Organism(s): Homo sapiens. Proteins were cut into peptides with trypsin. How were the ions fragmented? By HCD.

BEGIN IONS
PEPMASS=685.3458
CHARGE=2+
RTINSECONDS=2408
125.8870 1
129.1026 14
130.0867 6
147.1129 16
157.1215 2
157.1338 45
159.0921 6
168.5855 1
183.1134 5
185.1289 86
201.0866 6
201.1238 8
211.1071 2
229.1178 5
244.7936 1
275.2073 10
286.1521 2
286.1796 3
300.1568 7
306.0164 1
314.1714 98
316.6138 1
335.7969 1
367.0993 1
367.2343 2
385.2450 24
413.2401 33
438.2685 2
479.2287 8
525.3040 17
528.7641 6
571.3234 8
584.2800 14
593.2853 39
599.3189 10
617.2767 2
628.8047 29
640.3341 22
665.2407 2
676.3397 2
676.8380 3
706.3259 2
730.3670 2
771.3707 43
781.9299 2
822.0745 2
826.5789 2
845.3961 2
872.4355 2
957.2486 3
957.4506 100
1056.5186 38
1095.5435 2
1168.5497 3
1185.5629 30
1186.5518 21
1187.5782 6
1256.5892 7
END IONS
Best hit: LAEVWMDSYKK (0.99)
Mods: none
Formula: C63H96N14O18S
Theoretical neutral mass: 1368.6748 Da
Precursor mass error: +1.7 ppm
Matched intensity: 91%
Backbone bonds with an ion: 10 of 10
From protein: Polypeptide N-acetylgalactosaminyltransferase 6 (GALNT6, Q8NCL4)
Observed mass: 1368.677 Da
Peak labels:
mz,ion
129.1026,y_1-H2O+
130.0867,y_1-NH3+
147.1129,y_1+
157.1338,a_2+
159.0921,W immonium
185.1289,b_2+
201.0866,AE internal
201.1238,EV-CO internal
211.1071,EV-H2O internal
229.1178,EV internal
275.2073,y_2+
286.1796,a_3+
300.1568,AEV internal
314.1714,b_3+
385.2450,a_4+
413.2401,b_4+
438.2685,y_3+
479.2287,y_7++
525.3040,y_4+
528.7641,y_8++
571.3234,a_5+
584.2800,y_9-H2O++
593.2853,y_9++
599.3189,b_5+
628.8047,y_10++
640.3341,y_5+
676.3397,precursor-H2O++
676.8380,precursor-NH3++
730.3670,b_6+
771.3707,y_6+
957.4506,y_7+
1056.5186,y_8+
1185.5629,y_9+
1256.5892,y_10+